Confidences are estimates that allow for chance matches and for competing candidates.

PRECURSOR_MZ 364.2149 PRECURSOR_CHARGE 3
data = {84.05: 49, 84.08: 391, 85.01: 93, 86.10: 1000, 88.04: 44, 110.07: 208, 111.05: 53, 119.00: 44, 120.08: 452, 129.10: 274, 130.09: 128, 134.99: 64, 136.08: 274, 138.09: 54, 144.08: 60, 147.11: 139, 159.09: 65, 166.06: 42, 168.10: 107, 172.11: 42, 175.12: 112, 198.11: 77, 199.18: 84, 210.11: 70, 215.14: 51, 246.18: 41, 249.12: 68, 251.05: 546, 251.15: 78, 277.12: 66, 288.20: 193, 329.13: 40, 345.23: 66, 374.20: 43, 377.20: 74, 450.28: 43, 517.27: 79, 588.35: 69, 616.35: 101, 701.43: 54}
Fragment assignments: y1 +R = 175.12 | y2 +I = 288.20 | y5 +GKD = 588.35 | y6 +L = 701.43 | imm E-H2O = 84.05 | imm K-NH3 = 84.08 | imm L/I = 86.10 | imm D = 88.04 | imm F = 120.08
Possible sequences:
1) LFELGKDIR 95%
Chemical formula: C50H83N13O14
Calculated monoisotopic mass: 1089.6182 Da
Mass error: +4.2 ppm
Share of listed intensity explained: 43%
Bonds covered: 4 of 8
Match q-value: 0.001
From protein: uroporphyrinogen-III C-methyltransferase (BIY37_09515, A0A1V6LYM3)
Protein positions: 323-331
Observed mass: 1089.623 Da

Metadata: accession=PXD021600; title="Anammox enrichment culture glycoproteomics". The study's record names Candidatus Kuenenia stuttgartensis and Candidatus Brocadia sapporoensis. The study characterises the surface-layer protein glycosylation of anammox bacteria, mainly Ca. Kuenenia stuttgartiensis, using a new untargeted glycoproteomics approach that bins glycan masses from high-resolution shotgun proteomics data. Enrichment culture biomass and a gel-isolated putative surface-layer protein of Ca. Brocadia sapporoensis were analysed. Sample details: material: enrichment culture biomass. The peptides result from digestion with trypsin. MS instrument: Q Exactive | fragmentation: HCD.